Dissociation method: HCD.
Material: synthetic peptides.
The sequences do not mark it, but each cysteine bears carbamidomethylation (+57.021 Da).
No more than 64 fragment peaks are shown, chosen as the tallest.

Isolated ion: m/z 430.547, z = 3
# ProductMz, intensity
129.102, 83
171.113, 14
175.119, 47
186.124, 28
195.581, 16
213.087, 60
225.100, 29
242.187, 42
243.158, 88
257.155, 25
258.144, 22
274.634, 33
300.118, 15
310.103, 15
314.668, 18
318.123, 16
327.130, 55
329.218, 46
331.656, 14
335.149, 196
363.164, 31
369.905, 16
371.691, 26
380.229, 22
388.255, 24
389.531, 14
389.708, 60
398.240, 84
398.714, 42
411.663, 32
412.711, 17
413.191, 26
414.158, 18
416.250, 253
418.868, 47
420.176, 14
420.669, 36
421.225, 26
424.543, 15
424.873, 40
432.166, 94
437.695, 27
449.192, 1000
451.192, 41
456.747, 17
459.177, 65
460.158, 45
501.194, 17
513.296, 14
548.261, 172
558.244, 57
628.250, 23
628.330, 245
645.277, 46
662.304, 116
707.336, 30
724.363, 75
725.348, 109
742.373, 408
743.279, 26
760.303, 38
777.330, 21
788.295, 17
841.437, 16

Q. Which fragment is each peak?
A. 449.192: y3, 742.373: b7, 416.250: b4, 628.330: b6, 335.149: y2, 548.261: y4, 662.304: y5, 725.348: b7-17, 432.166: y3-17, 398.240: b4-18, 724.363: b7-18, 213.087: PD internal, 327.130: PDN internal, 175.119: y1, 645.277: y5-17, 329.218: b3, 242.187: b2, 424.873: precursor-17(3+), 760.303: y6-17, 274.634: y4(2+), 225.100: y3(2+), 437.695: y7(2+), 421.225: b8(2+), 371.691: b7(2+), 257.155: b5(2+), 388.255: a4, 777.330: y6, 314.668: b6(2+), 412.711: b8-17(2+), 318.123: y2-17, 841.437: b8, 424.543: precursor-18(3+), 300.118: SPD internal, 331.656: y5(2+)

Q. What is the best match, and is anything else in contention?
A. KLSSPDNVNCR (0.99)

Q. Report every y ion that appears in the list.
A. y1, y2, y3, y4, y5, y6 and y7.